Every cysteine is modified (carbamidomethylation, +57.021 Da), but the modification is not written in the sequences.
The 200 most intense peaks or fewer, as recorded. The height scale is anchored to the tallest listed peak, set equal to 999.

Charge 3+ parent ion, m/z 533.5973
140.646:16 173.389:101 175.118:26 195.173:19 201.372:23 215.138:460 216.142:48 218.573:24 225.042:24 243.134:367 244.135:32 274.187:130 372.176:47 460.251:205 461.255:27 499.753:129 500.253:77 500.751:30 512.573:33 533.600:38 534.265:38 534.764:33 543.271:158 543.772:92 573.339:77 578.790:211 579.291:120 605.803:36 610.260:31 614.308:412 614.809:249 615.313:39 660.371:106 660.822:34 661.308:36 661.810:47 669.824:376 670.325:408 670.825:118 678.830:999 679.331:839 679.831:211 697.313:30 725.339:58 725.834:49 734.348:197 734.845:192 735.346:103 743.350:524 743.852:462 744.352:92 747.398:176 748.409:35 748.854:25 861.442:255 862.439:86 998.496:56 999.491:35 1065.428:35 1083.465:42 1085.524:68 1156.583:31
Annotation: 175.118 y1 +R, 274.187 y2 +V, 460.251 y4 +GE, 573.339 y5 +I, 660.371 y6 +S, 747.398 y7 +S, 861.442 y8 +N, 998.496 y9 +H, 499.753 y9²⁺, 1085.524 y10 +S, 543.271 y10²⁺, 578.790 y11²⁺ +A, 614.308 y12²⁺ +A, 678.830 y13²⁺ +E, 743.350 y14²⁺ +E, 243.134 b2 +LE, 372.176 b3 +E, 669.824 y13-H2O²⁺, 734.348 y14-H2O²⁺, 215.138 a2, 533.600 parent³⁺, 216.142 a2 13C, 244.135 b2 13C, 461.255 y4 13C, 500.253 y9²⁺ 13C, 500.751 y9²⁺ 13C2, 543.772 y10²⁺ 13C, 579.291 y11²⁺ 13C, 614.809 y12²⁺ 13C, 615.313 y12²⁺ 13C2, 670.325 y13-H2O²⁺ 13C, 670.825 y13-H2O²⁺ 13C2, 679.331 y13²⁺ 13C, 679.831 y13²⁺ 13C2, 734.845 y14-H2O²⁺ 13C, 735.346 y14-H2O²⁺ 13C2, 743.852 y14²⁺ 13C, 744.352 y14²⁺ 13C2, 748.409 y7 13C, 862.439 y8 13C, 999.491 y9 13C
Rank 1: LEEAASHNSSIGEVR
Assignment confidence: 99%
Next best: n/a
Elemental formula: C65H107N21O26; Theoretical neutral mass: 1597.7696 Da; Explained intensity: 92%; Bonds covered: 13 of 14; From protein: alanine--glyoxylate transaminase (davT2, A0A0D8FY66); Residues: 338-352; Protein's organism: Ferrimicrobium acidiphilum; Cleavage: one end was not made by the enzyme; Order taken from the database: G12-E13

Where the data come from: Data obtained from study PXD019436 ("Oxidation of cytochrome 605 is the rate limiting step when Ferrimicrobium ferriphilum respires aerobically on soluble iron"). Biological source: Ferrimicrobium acidiphilum DSM 19497. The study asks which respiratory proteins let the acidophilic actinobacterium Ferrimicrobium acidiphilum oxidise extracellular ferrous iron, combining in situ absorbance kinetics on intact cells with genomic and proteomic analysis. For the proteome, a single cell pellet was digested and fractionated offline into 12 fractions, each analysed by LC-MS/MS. Recorded for this sample: run type: fraction series; strain: DSM 19497; material: cells; fraction: basic reverse phase fraction 03. Enzymatic digestion was performed using trypsin. Peptides were fragmented with HCD and the spectra were recorded on Orbitrap Fusion.